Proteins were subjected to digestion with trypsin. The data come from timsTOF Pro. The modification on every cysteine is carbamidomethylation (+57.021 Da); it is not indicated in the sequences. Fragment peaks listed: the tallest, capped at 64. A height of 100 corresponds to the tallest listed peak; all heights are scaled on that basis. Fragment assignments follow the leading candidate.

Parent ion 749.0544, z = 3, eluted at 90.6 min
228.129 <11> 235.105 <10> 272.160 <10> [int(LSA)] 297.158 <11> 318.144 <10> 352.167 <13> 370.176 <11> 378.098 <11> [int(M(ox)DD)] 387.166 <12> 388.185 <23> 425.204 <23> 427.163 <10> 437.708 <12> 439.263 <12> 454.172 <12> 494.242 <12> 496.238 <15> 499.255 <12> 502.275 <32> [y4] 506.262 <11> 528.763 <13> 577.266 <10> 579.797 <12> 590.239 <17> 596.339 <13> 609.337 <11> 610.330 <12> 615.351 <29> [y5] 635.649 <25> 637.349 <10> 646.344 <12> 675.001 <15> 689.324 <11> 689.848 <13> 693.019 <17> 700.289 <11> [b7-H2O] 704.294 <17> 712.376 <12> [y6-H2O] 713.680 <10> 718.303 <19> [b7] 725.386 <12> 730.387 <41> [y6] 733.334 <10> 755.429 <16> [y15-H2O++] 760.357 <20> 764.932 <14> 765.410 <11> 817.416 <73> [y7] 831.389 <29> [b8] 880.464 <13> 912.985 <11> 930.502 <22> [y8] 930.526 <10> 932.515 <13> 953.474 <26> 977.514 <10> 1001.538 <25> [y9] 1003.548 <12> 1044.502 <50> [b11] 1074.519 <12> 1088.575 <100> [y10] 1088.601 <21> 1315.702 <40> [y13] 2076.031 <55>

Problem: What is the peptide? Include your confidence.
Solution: AVGLM(ox)DDLVGGLSALSDLHAFK [high]

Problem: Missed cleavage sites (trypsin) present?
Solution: No site was missed.